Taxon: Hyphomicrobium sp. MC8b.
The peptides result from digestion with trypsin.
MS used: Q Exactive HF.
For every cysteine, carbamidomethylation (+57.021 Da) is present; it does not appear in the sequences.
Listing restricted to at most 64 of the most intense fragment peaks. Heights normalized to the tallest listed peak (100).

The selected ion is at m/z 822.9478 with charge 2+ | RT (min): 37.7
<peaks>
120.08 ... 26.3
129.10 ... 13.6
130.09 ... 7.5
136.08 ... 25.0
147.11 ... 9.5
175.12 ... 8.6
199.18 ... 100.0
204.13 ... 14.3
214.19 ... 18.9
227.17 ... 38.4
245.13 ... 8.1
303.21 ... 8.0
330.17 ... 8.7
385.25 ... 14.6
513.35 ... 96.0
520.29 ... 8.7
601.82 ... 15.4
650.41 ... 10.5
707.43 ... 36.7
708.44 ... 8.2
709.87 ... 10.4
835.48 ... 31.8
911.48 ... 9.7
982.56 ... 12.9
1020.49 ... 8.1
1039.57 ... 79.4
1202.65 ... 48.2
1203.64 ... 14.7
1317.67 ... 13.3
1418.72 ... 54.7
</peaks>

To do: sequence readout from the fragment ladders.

The precursor m/z of 822.9478 at charge 2+ translates to a neutral mass of 1643.881 Da.

For the y series, read from the C-terminus and start from water plus a proton (19.018):
y1 147.11: +128.09 = K
y2 303.21: +156.10 = R
y4 513.35: +210.14 = tentatively L/I + P, order unknown
y5 650.41: +137.06 = H
y6 707.43: +57.02 = G
y7 835.48: +128.05 = Q
y8 982.56: +147.08 = F
y9 1039.57: +57.01 = G
y10 1202.65: +163.08 = Y
y11 1317.67: +115.02 = D
y12 1418.72: +101.05 = T
Mass difference, last y ion to MH+: 226.17 = perhaps L/I + L/I

Partial sequence: <226.17>TDYGFQGH<210.14>RK.

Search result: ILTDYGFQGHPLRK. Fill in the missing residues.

226.17: IL, 226.168 by calculation
210.14: PL, 210.137 by calculation
The whole peptide comes to 1643.878 Da, against 1643.881 measured.

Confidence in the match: 0.99
Assignments: 120.08 = F immonium; 129.10 = y1-H2O; 130.09 = y1-NH3; 136.08 = Y immonium; 147.11 = y1; 199.18 = a2; 227.17 = b2; 303.21 = y2; 513.35 = y4; 520.29 = y9²⁺; 601.82 = y10²⁺; 650.41 = y5; 707.43 = y6; 709.87 = y12²⁺; 835.48 = y7; 982.56 = y8; 1039.57 = y9; 1202.65 = y10; 1317.67 = y11; 1418.72 = y12